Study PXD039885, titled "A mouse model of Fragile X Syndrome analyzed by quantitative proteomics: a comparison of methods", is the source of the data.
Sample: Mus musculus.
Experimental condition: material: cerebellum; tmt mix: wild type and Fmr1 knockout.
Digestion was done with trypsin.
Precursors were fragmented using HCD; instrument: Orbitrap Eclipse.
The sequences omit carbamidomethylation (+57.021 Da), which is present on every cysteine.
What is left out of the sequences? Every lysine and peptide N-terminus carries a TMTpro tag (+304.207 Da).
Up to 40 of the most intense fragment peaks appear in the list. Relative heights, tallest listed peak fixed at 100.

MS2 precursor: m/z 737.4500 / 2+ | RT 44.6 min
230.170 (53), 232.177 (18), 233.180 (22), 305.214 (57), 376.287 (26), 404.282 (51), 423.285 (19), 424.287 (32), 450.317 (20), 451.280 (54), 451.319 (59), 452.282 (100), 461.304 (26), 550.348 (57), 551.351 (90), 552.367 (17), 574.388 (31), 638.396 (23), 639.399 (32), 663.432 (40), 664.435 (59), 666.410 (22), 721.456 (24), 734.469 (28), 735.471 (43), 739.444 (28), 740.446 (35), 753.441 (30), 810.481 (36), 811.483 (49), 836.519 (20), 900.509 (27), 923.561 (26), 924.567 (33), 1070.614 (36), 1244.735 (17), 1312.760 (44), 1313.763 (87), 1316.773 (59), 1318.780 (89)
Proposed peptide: VGLFSSQK
Conf.: confident, 99%
Could also be: none found
PTMs: only the fixed ones | Formula: C55[13C]14H114N12[15N]4O18 | Theoretical neutral mass: 1472.8848 Da | Error: +0.4 ppm | Explained intensity: 24% | Bonds covered: 6 of 7 | Organism: Mus musculus | Residues the ladder does not order: S6-Q7
Labelled peaks: 451.319 (y1 +K), 666.410 (y3 +SQ), 753.441 (y4 +S), 900.509 (y5 +F), 1070.614 (y7 +GL), 404.282 (b1 +V), 461.304 (b2 +G), 574.388 (b3 +L), 721.456 (b4 +F), 376.287 (a1), 305.214 (intact tag)
Likely interfering peptide: FVIATSTK (2+, m/z 737.96): 551.351 (b2), 552.367 (y2), 639.399 (y3), 664.435 (b3), 735.471 (b4), 740.446 (y4), 811.483 (y5), 836.519 (b5), 924.567 (y6)